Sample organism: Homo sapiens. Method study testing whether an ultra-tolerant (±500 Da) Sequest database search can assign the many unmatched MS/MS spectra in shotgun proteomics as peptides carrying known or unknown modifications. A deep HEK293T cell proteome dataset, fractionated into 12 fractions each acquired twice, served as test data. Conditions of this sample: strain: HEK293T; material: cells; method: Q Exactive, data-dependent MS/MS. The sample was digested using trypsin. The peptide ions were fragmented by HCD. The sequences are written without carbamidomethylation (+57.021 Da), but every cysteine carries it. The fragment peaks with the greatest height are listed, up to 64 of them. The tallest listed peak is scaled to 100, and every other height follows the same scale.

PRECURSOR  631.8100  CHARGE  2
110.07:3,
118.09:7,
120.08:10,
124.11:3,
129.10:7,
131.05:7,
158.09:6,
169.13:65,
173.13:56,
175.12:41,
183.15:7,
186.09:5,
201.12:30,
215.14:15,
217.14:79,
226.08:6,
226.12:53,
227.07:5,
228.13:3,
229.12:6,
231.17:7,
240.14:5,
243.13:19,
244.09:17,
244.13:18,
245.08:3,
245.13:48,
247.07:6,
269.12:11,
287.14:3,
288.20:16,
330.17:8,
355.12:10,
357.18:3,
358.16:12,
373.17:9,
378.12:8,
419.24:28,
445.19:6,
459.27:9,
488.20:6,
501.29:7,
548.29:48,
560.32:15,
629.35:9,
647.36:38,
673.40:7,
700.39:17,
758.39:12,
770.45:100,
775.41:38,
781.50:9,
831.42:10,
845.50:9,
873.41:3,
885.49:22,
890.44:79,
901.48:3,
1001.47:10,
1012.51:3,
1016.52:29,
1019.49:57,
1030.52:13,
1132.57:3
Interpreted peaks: y7 at 890.44, y8 at 1019.49, b2-H2O at 226.12, y4 at 548.29, y1 at 175.12, y6 at 775.41, y5 at 647.36, y3 at 419.24, b2 at 244.13, y2 at 288.20, y6-NH3 at 758.39, y8-H2O at 1001.47, b3 at 373.17, y5-H2O at 629.35, b1 at 131.05, b4 at 488.20, y1-NH3 at 158.09, internal-QVE at 357.18, y9 at 1132.57
Best match: (+43.01)-SLEDQVEMLR (0.99)
Explained intensity: 40% | Taxon: Homo sapiens